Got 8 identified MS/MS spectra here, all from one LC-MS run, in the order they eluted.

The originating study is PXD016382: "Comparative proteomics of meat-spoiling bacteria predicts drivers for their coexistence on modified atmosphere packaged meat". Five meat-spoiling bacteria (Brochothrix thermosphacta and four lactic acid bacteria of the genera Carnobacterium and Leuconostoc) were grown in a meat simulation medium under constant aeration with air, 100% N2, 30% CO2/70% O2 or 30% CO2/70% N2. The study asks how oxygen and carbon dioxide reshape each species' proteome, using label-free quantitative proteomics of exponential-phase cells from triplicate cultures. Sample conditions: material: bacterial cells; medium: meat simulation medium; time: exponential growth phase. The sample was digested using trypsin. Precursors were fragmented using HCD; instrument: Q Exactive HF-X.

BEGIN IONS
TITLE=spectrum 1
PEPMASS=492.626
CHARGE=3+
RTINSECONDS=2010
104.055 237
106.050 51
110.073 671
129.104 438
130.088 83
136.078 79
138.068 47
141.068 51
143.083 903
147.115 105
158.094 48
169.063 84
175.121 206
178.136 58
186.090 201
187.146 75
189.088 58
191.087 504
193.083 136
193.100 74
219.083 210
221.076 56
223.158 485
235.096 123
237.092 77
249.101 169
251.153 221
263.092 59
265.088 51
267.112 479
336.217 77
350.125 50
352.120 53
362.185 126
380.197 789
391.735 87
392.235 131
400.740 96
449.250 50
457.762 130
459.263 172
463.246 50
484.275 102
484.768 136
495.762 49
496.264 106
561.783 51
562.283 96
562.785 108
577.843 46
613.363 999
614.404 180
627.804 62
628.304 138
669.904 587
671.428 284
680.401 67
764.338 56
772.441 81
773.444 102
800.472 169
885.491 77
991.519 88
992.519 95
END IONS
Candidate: HIALRPEGTAGVVR, probability 90%
Calculated mass: 1474.8368 Da
Residues whose order the peaks leave open: L4-R5, P6-V13
Assignments: H immonium 110.07, y1-NH3 158.09, y1 175.12, a2 223.16, b2 251.15, y11^2+ 577.84, y12^2+ 613.36, y13^2+ 669.90, y9 885.49

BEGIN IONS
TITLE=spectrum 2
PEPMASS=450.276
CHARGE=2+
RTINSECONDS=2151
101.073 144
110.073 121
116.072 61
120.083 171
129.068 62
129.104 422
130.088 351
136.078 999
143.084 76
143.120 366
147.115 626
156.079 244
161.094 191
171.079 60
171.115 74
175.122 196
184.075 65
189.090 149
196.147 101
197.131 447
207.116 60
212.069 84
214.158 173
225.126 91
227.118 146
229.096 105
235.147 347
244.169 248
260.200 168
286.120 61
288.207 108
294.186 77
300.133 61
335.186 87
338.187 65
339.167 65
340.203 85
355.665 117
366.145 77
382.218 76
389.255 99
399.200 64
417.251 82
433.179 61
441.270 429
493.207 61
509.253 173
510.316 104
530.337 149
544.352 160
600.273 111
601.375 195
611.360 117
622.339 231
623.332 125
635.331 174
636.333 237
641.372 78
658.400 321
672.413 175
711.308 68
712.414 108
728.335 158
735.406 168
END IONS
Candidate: QLNGNIIK, probability 99%
Calculated mass: 898.5236 Da
Residues whose order the peaks leave open: Q1-L2, N5-I6
Assignments: a1 101.07, y1-H2O 129.10, y1-NH3 130.09, y1 147.12, a2 214.16, b2-NH3 225.13, y4^2+ 244.17, y2 260.20, NGN internal 286.12, b3-H2O 338.19, b3-NH3 339.17, precursor-H2O^2+ 441.27, b5-H2O 509.25, y5 544.35, b6-H2O 622.34, y6-NH3 641.37, y6 658.40

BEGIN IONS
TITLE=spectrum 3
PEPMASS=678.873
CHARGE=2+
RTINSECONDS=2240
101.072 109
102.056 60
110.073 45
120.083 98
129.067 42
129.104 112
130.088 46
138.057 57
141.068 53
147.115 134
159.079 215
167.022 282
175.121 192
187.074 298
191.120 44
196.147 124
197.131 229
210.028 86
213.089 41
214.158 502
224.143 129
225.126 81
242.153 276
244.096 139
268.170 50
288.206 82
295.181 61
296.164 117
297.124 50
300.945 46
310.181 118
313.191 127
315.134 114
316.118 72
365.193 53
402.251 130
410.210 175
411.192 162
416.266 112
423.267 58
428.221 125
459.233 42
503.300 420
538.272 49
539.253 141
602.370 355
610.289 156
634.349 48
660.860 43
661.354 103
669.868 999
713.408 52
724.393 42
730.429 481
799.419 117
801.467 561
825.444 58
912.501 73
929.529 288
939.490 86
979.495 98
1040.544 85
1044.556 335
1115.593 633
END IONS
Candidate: QLADQAQVTNIR, probability 99%
Calculated mass: 1355.7157 Da
Residues whose order the peaks leave open: Q1-L2
Assignments: a1 101.07, AD-CO internal 159.08, y1 175.12, AD internal 187.07, a2 214.16, b2-H2O 224.14, b2-NH3 225.13, b2 242.15, DQ internal 244.10, y2 288.21, b3-H2O 295.18, b3-NH3 296.16, b3 313.19, ADQ internal 315.13, y3 402.25, b4-H2O 410.21, b4-NH3 411.19, b4 428.22, y4 503.30, b5-H2O 538.27, b5-NH3 539.25, y5 602.37, b6-NH3 610.29, precursor-H2O^2+ 669.87, y6-NH3 713.41, y6 730.43, y7 801.47, y8-NH3 912.50, y8 929.53, y9 1044.56, y10 1115.59

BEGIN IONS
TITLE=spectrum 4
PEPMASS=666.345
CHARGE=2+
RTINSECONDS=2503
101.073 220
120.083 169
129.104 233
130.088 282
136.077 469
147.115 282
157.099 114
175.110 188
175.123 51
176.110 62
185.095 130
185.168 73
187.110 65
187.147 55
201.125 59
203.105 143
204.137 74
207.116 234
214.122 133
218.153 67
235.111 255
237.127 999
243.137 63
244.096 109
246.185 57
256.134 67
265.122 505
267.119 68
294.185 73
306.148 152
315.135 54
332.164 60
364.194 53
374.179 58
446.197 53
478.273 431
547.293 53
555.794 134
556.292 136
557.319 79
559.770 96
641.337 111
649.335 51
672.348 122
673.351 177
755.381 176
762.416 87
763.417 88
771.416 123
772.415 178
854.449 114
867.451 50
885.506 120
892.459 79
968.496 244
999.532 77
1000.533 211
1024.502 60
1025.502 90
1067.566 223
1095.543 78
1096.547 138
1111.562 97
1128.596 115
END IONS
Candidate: TYVNVNYPYAK, probability 99%
Calculated mass: 1330.6558 Da
Residues whose order the peaks leave open: T1-Y2, P8-Y9
Assignments: y1-H2O 129.10, y1-NH3 130.09, Y immonium 136.08, y1 147.12, y2-NH3 201.13, YA-CO internal 207.12, VN internal 214.12, y2 218.15, YA internal 235.11, a2 237.13, b2 265.12, PYA internal 332.16, b3 364.19, y4 478.27, y5 641.34, y6 755.38, y7 854.45, y8 968.50, y9 1067.57

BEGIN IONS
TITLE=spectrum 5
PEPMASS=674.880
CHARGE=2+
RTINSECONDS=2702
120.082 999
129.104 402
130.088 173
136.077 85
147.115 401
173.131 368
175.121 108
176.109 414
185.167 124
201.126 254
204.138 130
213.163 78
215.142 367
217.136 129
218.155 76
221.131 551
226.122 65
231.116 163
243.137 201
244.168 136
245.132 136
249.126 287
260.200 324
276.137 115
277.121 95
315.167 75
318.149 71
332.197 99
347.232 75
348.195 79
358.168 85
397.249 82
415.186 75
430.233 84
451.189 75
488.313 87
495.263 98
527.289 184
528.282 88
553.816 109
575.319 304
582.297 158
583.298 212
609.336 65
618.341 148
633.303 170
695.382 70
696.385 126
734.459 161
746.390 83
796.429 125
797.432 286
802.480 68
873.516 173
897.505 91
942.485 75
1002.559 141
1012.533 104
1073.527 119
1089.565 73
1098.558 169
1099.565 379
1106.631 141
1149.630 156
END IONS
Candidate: IEDEKFVVELK, probability 99%
Calculated mass: 1347.7286 Da
Residues whose order the peaks leave open: E4-K5, F6-V7, V8-E9
Assignments: F immonium 120.08, y1-H2O 129.10, y1-NH3 130.09, y1 147.12, a2 215.14, b2 243.14, y2 260.20, b3 358.17, y4 488.31, y9^2+ 553.82, y10-H2O^2+ 609.34, y10^2+ 618.34, y6 734.46, b8-H2O 942.49, b9 1089.57, y9 1106.63
Another precursor seems to contribute: FTSDVTLSYQGK, charge 2, m/z 673.35; its peaks: y2 204.14, b2 249.13, y3 332.20, b4 451.19, y4 495.26, y5 582.30, y6 695.38, y7 796.43

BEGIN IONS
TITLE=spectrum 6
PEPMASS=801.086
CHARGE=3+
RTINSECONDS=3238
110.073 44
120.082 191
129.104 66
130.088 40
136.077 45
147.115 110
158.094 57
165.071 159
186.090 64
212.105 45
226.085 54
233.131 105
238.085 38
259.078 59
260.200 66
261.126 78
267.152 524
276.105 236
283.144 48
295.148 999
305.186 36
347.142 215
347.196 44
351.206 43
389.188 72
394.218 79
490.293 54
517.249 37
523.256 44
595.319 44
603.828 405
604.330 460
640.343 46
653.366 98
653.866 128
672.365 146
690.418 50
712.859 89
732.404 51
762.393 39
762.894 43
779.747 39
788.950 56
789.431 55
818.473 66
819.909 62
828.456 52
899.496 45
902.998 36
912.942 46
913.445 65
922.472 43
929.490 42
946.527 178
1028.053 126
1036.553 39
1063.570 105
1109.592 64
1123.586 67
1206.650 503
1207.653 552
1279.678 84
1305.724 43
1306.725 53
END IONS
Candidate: M[Oxidation]QAYSDILAIGVSHAGVPEVAEK, probability 99%
Calculated mass: 2400.1995 Da
Residues whose order the peaks leave open: M1-Q2, D6-I7, A9-I10, G11-V12, G16-V17, P18-V20, A21-E22
Assignments: H immonium 110.07, y1-H2O 129.10, y1-NH3 130.09, Y immonium 136.08, y1 147.12, b2-CH4SO 212.11, b2-NH3 259.08, b2 276.11, b3-CH4SO 283.14, b3 347.14, y3 347.20, y13^2+ 640.34, y6 672.37, y15^2+ 732.40, precursor-CH4SO^3+ 779.75, y16^2+ 788.95, y8 828.46, y9 899.50, y18^2+ 903.00, y19^2+ 946.53, y20^2+ 1028.05, y10 1036.55, y21^2+ 1063.57, y11 1123.59, y13 1279.68
Another precursor seems to contribute: FFVPYQQTVTELK, charge 2, m/z 800.44; its peaks: y2 260.20, b2 295.15, b3 394.22, y4 490.29, y7 818.47, y9 1109.59, y10 1206.65, y11 1305.72

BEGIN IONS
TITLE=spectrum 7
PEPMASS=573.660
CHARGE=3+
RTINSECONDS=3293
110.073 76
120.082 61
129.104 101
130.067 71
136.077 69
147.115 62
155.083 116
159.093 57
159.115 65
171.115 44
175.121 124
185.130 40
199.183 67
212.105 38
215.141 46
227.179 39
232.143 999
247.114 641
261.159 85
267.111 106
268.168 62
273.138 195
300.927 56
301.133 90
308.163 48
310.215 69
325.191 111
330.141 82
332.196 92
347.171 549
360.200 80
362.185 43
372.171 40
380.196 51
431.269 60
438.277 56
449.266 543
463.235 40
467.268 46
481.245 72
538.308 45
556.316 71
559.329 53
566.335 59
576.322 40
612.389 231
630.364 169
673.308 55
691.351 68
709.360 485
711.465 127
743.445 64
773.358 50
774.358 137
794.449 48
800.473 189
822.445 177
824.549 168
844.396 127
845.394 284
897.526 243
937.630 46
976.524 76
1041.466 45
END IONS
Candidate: HELTIDLPGLAQVANK, probability 99%
Calculated mass: 1717.9363 Da
Residues whose order the peaks leave open: H1-E2, I5-D6
Assignments: H immonium 110.07, y1-H2O 129.10, y1 147.12, y2 261.16, b2 267.11, LPG internal 268.17, y3 332.20, b3-H2O 362.19, b3 380.20, y4 431.27, y9^2+ 449.27, b4-H2O 463.24, PGLAQ internal 467.27, b4 481.25, y5 559.33, PGLAQV internal 566.34, b5-H2O 576.32, y6 630.36, b6-H2O 691.35, b6 709.36, y7 743.45, a7 794.45, y8 800.47, b7 822.45, y9 897.53, b9 976.52

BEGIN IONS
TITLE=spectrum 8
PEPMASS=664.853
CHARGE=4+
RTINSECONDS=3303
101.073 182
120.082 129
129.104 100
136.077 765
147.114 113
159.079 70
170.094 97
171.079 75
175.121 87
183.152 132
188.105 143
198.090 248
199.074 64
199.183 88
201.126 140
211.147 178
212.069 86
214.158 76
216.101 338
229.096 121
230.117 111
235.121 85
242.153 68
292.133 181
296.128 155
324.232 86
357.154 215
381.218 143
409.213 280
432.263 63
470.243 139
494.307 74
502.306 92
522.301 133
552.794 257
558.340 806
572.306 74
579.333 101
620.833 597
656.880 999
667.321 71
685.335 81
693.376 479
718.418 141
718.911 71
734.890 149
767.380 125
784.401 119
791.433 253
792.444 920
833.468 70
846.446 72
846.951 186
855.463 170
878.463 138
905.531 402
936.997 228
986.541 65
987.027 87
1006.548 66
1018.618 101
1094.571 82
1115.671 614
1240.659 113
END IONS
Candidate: NNQISQVYQLLDPHKFNDNLQK, probability 99%
Calculated mass: 2655.3405 Da
Residues whose order the peaks leave open: S5-Q6, L11-D12, K15-D18, N19-Q21
Assignments: Q immonium 101.07, F immonium 120.08, y1-H2O 129.10, Y immonium 136.08, y1 147.11, b2-NH3 212.07, b2 229.10, b3 357.15, b4 470.24, y4 502.31, y9^2+ 572.31, y10^2+ 620.83, b6-H2O 667.32, b6 685.34, y12^2+ 734.89, b7-NH3 767.38, b7 784.40, y13^2+ 791.43, y14-NH3^2+ 846.95, y14^2+ 855.46, y15^2+ 937.00, y8 1006.55, y10 1240.66